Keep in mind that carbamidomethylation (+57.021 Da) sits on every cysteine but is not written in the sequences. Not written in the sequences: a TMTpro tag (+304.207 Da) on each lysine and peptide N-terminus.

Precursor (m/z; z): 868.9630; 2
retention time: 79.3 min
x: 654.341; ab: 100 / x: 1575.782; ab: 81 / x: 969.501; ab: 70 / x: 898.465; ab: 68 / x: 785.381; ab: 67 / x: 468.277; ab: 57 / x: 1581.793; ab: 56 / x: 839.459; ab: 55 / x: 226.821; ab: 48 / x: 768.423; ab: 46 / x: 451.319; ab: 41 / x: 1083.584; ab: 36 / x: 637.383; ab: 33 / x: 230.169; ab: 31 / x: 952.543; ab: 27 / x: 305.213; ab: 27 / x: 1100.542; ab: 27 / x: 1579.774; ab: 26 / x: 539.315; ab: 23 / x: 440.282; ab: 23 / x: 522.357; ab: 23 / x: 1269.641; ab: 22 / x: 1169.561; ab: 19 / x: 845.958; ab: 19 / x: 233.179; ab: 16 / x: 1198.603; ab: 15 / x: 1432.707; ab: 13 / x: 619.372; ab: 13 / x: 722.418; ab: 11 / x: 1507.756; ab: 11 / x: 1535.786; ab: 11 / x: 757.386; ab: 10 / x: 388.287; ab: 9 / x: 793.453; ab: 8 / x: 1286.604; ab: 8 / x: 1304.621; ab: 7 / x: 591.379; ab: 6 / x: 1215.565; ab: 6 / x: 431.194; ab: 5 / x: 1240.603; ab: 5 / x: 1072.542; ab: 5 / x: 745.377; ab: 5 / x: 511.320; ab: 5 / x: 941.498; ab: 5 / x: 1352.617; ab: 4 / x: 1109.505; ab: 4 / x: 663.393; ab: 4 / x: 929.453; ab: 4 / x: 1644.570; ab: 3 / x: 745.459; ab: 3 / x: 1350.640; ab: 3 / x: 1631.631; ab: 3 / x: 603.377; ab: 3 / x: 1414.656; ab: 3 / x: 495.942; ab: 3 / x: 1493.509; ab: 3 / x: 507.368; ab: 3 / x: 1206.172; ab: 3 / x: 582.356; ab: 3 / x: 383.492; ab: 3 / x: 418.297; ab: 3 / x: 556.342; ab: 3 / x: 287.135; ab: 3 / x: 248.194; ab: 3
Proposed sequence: YADMLAMS[+27.9949]AK, 90%
PTMs: formylation on S8
Elemental formula: C64[13C]14H127N13[15N]4O22S2
Precursor mass error: -1.1 ppm
Explained intensity: 64%
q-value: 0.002
Neutral mass: 1735.911 Da
Peak identities: 305.213 (tag ion), 431.194 (ADML internal), 440.282 (a1), 451.319 (y1), 468.277 (b1), 511.320 (a2), 522.357 (y2), 539.315 (b2), 619.372 (y3-H2O), 637.383 (y3), 654.341 (b3), 757.386 (a4), 768.423 (y4), 785.381 (b4), 839.459 (y5), 898.465 (b5), 952.543 (y6), 969.501 (b6), 1072.542 (a7), 1083.584 (y7), 1100.542 (b7), 1198.603 (y8), 1215.565 (b8), 1269.641 (y9), 1286.604 (b9)

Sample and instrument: Peptides were generated by digestion with trypsin. Instrument used: Orbitrap Fusion Lumos.